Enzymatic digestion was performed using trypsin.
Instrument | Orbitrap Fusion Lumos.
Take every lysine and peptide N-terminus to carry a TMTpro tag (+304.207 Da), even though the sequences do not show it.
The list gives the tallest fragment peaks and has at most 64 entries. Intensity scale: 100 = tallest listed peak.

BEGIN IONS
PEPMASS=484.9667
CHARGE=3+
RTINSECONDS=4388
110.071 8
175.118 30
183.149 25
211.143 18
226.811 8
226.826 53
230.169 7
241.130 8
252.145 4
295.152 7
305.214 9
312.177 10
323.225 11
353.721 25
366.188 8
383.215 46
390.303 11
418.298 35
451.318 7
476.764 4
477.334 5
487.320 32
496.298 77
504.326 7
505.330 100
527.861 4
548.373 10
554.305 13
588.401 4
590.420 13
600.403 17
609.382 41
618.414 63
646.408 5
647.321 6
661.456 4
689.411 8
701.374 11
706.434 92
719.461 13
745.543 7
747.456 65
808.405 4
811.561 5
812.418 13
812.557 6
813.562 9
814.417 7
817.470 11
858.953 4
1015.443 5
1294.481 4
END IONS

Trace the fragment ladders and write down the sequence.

The precursor, m/z 484.9667 with charge state 3+, has neutral mass 1451.878 Da.

Start at 19.018 (water plus a proton) and follow the y series from the C-terminus:
y1 175.118: +156.100 = R
y2 312.177: +137.059 = H
y3 383.215: +71.038 = A
y4 496.298: +113.083 = L/I
y5 609.382: +113.084 = L/I
y6 706.434: +97.052 = P
MH+ - last y ion: 746.45 = a gap, not read here

With a proton (1.007) as the starting point, the b ladder from the N-terminus reads:
b1 418.298: +417.291 = L/I with the terminal +304.21
b2 505.330: +87.032 = S
b3 618.414: +113.084 = L/I
b4 747.456: +129.042 = E

The spectrum is assigned to LSLEPLIAHR, calculated mass 1451.878 Da. Telling L from I takes more than these masses.

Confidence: near certain, 99%
Assignments: b2 = 505.330, y6 = 706.434, y4 = 496.298, b4 = 747.456, b3 = 618.414, y3 = 383.215, y5 = 609.382, b1 = 418.298, b2-H2O = 487.320, y1 = 175.118, y6^2+ = 353.721, int(PL-CO) = 183.149, int(PL) = 211.143, b3-H2O = 600.403, a3 = 590.420, a4 = 719.461, y7-H2O = 817.470, a1 = 390.303, y2 = 312.177, intact tag = 305.214, y3-NH3 = 366.188, imm. H = 110.071, y6-NH3 = 689.411, y2-NH3 = 295.152, a2 = 477.334